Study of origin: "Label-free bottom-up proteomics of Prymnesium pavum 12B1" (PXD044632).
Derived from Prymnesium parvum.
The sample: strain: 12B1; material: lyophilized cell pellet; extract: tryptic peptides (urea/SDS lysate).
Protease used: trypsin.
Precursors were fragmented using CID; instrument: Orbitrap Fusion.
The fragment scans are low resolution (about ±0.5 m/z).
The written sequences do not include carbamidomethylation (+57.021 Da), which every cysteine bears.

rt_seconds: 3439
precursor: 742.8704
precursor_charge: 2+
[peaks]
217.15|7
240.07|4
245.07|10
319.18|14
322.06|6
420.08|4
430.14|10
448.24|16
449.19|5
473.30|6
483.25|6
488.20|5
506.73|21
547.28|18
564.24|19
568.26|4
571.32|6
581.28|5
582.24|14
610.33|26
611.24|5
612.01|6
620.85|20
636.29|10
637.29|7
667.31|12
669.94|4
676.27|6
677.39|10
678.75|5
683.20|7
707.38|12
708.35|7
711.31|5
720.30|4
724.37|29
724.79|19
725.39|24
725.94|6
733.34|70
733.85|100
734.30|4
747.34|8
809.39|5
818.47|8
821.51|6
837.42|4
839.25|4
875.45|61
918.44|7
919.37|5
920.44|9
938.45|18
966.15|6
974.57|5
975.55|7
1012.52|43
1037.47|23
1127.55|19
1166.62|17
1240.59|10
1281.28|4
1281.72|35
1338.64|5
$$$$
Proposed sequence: MLLDHGATVVEDGK
Match confidence: 0.99
Alternative assignments: none
Elemental formula: C63H105N17O22S; Calculated mass: 1483.7341 Da; Precursor error: -5.3 ppm; Intensity explained: 65%; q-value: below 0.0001; Protein's organism: Prymnesium parvum; Measured neutral mass: 1483.726 Da; Residues whose order the peaks leave open: T8-V9
Fragment ions: 217.15 a2; 245.07 b2; 319.18 y3; 430.14 y4-H2O; 448.24 y4; 449.19 y4+i; 473.30 b4; 506.73 y10(2+); 547.28 y5; 564.24 y11(2+); 582.24 a5; 610.33 b5; 611.24 b5+i; 620.85 y12(2+); 667.31 b6; 677.39 y13(2+); 720.30 b7-H2O; 733.85 p-H2O(2+); 747.34 y7; 818.47 y8; 821.51 b8-H2O; 875.45 y9; 920.44 b9-H2O; 938.45 b9; 1012.52 y10; 1037.47 b10; 1127.55 y11; 1166.62 b11; 1240.59 y12; 1281.72 b12; 1338.64 b13